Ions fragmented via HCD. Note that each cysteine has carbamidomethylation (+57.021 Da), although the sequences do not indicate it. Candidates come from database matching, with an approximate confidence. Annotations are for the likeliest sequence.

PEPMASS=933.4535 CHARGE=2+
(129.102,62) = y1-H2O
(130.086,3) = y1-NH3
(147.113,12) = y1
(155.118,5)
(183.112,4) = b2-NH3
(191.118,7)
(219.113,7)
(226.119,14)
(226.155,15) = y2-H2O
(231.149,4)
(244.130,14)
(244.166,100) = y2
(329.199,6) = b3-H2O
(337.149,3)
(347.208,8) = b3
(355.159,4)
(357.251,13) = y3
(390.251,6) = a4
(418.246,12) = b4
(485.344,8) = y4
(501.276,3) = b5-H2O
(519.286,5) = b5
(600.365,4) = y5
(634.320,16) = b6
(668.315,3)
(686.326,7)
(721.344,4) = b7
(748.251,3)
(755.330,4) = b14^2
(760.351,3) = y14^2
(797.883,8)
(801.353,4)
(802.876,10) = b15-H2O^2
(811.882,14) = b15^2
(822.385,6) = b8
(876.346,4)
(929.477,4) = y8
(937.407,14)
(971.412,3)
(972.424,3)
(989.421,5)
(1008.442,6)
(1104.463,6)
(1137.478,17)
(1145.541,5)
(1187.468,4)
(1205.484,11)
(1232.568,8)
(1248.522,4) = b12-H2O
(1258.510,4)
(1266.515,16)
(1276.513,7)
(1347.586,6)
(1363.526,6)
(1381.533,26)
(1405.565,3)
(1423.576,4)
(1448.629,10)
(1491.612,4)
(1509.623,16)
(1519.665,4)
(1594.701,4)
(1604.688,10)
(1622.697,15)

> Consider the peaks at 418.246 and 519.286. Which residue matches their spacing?
A residue mass of 101.048, that of threonine (T), matches the observed gap of 101.040.

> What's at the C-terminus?
Lysine, symbol K.

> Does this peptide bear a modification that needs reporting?
No.

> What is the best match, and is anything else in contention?
KAFATDSTDAEEDKIPK [90%]

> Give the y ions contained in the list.
y1, y2, y3, y4, y5, y8 and y14.

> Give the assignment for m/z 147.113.
The peak at m/z 147.113 belongs to y1, i.e. the last residue (K), charge 1+.

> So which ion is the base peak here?
Peak m/z 244.166 -> y2: the last 2 residues (PK), charge 1+.